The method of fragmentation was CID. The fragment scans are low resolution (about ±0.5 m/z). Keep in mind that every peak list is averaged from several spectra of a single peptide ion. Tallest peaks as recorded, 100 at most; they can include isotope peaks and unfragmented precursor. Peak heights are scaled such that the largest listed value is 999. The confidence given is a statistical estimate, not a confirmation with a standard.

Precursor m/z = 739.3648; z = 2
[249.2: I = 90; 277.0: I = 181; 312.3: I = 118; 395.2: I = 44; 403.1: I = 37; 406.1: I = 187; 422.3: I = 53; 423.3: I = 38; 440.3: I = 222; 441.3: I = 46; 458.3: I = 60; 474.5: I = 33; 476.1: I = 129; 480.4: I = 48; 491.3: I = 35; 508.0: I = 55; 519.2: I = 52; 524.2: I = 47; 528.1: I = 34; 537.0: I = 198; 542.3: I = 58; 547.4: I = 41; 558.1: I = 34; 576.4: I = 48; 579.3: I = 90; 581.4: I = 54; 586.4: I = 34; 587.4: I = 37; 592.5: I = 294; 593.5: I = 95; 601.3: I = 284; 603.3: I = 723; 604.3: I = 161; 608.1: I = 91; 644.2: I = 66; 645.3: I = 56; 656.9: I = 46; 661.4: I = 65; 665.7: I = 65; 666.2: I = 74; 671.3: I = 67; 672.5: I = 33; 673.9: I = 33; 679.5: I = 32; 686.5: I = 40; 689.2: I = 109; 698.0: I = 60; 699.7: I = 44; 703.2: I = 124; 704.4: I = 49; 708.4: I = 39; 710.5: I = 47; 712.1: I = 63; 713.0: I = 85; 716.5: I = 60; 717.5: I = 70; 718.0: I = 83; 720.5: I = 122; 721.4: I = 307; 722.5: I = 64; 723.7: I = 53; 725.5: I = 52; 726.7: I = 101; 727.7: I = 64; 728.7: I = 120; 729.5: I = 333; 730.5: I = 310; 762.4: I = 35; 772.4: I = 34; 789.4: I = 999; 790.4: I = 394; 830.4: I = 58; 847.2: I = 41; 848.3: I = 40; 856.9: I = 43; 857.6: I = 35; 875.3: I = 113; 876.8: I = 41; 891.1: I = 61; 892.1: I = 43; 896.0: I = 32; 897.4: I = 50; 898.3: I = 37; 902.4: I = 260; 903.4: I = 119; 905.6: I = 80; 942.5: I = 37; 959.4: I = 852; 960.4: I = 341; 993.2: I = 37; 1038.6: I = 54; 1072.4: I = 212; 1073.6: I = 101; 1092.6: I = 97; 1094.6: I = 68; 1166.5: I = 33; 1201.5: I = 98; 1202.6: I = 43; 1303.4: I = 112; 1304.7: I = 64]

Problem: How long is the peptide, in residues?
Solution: Residues: 11.

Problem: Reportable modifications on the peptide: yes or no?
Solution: No, none to report.

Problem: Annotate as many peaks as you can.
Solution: [(249.2, "a2"), (277.0, "b2"), (312.3, "y2"), (406.1, "b3"), (440.3, "y3"), (441.3, "y3 13C"), (491.3, "a4"), (519.2, "b4"), (537.0, "y8(2+)"), (558.1, "b5-18"), (576.4, "b5"), (601.3, "y9(2+)"), (603.3, "y4"), (604.3, "y4 13C"), (671.3, "b6-18"), (689.2, "b6"), (789.4, "y5"), (790.4, "y5 13C"), (875.3, "b7"), (902.4, "y6"), (903.4, "y6 13C"), (942.5, "y7-17"), (959.4, "y7"), (960.4, "y7 13C"), (1038.6, "b8"), (1072.4, "y8"), (1073.6, "y8 13C"), (1166.5, "b9"), (1201.5, "y9"), (1202.6, "y9 13C"), (1303.4, "b10")]

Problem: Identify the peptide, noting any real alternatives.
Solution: FEELGLWYQHR
How sure: 0.99

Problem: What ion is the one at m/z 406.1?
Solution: That's b3 at m/z 406.1, in other words the first 3 residues (FEE), charge 1+.

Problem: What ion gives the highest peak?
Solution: At m/z 789.4 the ion is y5, which denotes the last 5 residues (WYQHR), charge 1+.

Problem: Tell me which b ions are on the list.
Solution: b2, b3, b4, b5, b6, b7, b8, b9 and b10.